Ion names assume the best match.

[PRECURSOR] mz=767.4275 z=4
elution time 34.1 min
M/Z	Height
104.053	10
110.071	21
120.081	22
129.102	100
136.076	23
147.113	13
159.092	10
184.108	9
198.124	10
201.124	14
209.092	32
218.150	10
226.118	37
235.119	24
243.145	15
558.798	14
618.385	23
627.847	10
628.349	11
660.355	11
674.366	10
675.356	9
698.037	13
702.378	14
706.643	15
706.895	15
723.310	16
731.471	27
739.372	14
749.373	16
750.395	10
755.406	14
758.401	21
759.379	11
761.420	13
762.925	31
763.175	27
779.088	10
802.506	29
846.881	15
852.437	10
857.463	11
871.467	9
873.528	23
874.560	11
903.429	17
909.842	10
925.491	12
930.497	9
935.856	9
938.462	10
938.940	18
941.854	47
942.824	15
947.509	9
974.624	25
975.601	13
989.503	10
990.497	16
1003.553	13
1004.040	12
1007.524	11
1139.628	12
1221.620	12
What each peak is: 147.113 (y1), 218.150 (y2), 618.385 (y6), 731.471 (y7), 802.506 (y8), 873.528 (y9), 1003.553 (y20^2), 941.854 (y28^3), 706.643 (y28^4), 243.145 (b2), 947.509 (b9), 627.847 (b12^2), 660.355 (b19^3), 698.037 (b20^3), 755.406 (b22^3), 779.088 (b23^3), 129.102 (y1-18), 201.124 (y2-17), 226.118 (b2-17), 930.497 (b9-17), 762.925 (precursor-17^4), 110.071 (imm H), 628.349 (b12^2 M+1), 706.895 (y28^4 M+1), 763.175 (precursor-17^4 M+1)
Hits:
1. NKPHVNVGTIGHVDHGKTSLTAAITSVLAK isolated at M+1 (toss-up, 60%)
2. other (toss-up, 40%)
Observed mass: 3065.681 Da (M+1 peak)

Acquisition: The sample was obtained from Akkermansia muciniphila ATCC BAA-835. Sample conditions: strain: MucT (ATCC BAA-835); material: cells; medium: basal medium; treatment: vehicle control; time: 21 h. Proteins were digested with trypsin. The fragmentation method was HCD, and the measurements were made on Orbitrap Exploris 480.